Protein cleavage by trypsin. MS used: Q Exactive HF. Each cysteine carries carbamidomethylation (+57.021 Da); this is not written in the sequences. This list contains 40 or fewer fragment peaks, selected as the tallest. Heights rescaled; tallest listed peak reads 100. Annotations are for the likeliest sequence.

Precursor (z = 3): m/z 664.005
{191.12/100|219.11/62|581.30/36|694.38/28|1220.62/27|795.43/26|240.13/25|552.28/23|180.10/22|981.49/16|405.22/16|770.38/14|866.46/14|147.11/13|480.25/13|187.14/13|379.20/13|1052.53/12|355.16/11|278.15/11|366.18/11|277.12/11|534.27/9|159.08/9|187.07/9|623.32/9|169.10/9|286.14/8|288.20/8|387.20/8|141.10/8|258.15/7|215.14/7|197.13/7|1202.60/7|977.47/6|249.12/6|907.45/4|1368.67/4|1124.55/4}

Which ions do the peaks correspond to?
191.12 -> a2, 219.11 -> b2, 581.30 -> y5, 694.38 -> y6, 1220.62 -> y12, 795.43 -> y7, 240.13 -> internal PAA, 552.28 -> internal FEKF, 981.49 -> y9, 405.22 -> internal FEK, 770.38 -> b6, 866.46 -> y8, 147.11 -> y1, 480.25 -> y4, 187.14 -> internal TL-CO, 379.20 -> y3, 1052.53 -> y10, 278.15 -> y2, 366.18 -> b3, 277.12 -> internal FE, 159.08 -> internal AD-CO, 187.07 -> internal AD, 623.32 -> b5, 169.10 -> internal PA, 387.20 -> internal FPAA, 141.10 -> internal PA-CO, 258.15 -> internal EK, 215.14 -> internal TL, 197.13 -> internal TL-H2O, 1202.60 -> y12-H2O, 249.12 -> internal FE-CO, 1124.55 -> b10

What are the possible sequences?
1) FAFEKFPAADATLTTTMK | 99%

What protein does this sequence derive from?
Carbamoyl phosphate synthase large chain (carB, A0AAJ5VEA5, Microbacterium maritypicum), residues 361 to 378.